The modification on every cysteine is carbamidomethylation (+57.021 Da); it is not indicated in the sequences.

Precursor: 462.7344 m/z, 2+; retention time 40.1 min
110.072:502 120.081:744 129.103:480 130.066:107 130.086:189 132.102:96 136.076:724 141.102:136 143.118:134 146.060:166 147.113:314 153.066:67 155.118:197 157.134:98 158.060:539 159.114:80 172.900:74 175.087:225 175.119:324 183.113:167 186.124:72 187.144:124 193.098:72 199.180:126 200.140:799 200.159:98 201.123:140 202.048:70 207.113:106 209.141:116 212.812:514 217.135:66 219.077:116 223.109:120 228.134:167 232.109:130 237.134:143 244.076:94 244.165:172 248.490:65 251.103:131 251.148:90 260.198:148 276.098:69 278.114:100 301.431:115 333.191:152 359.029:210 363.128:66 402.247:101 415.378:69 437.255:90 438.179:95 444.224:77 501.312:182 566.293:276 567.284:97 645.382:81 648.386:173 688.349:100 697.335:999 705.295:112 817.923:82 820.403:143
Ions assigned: 175.12 y1+ +R, 437.26 y3+ +YV, 566.29 y4+ +E, 697.34 y5+ +M, 228.13 b2+ +NI, 200.14 a2+, 136.08 immonium Y
First choice: NIMEYVR (probable, 85%)
Calculated monoisotopic mass: 923.4535 Da | Precursor error: +0.8 ppm | Explained intensity: 27% | Bond coverage: 4 of 6 | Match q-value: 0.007 | Source protein: Carboxypeptidase A4 (cpa4, Q6GMH9) | Measured neutral mass: 923.454 Da | Stretches of unproven order: N1-I2, Y5-V6

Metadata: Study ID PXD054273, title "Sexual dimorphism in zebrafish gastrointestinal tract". In terms of species, the sample is from Danio rerio. Sample conditions: material: gastrointestinal tract. Proteolysis was carried out with trypsin. Acquisition: HCD on Q Exactive HF.